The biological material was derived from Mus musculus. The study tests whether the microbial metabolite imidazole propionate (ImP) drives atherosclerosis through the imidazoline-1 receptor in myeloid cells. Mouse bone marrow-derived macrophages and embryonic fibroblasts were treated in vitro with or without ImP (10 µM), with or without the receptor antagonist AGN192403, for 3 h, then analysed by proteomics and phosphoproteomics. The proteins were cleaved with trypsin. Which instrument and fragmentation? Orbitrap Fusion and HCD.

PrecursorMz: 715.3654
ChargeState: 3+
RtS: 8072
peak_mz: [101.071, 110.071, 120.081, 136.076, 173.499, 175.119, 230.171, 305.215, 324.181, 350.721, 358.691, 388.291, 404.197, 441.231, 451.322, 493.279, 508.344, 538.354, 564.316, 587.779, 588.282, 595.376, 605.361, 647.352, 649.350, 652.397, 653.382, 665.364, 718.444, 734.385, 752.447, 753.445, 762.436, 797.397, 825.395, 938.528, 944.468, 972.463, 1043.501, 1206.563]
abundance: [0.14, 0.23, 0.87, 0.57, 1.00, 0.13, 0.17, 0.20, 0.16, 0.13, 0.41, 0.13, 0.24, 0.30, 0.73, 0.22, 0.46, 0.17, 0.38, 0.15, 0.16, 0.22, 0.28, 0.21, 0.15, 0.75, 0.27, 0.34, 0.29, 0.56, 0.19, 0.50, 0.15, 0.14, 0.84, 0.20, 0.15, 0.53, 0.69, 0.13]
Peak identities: 451.322 [y1], 508.344 [y2], 595.376 [y3], 652.397 [y4], 753.445 [y5], 938.528 [y7], 493.279 [b2], 564.316 [b3], 665.364 [b4], 825.395 [b5], 972.463 [b6], 1043.501 [b7], 1206.563 [b8], 647.352 [b4-H2O], 797.397 [a5], 944.468 [a6], 101.071 [immonium Q], 120.081 [immonium F], 136.076 [immonium Y], 305.215 [whole tag]
Possible sequences:
#1 (tmtpro)-GMATC(cam)FAYGQTGSGK(tmtpro)	confident, 99%
PTMs: a TMTpro tag on the N-terminus, carbamidomethylation on C5 and a TMTpro tag on K15; Chemical formula: C80[13C]14H148N20[15N]4O28S2; Matched intensity: 61%; Backbone bonds with an ion: 12 of 14; Order not fixed by the main ion series: G1-M2, G9-Q10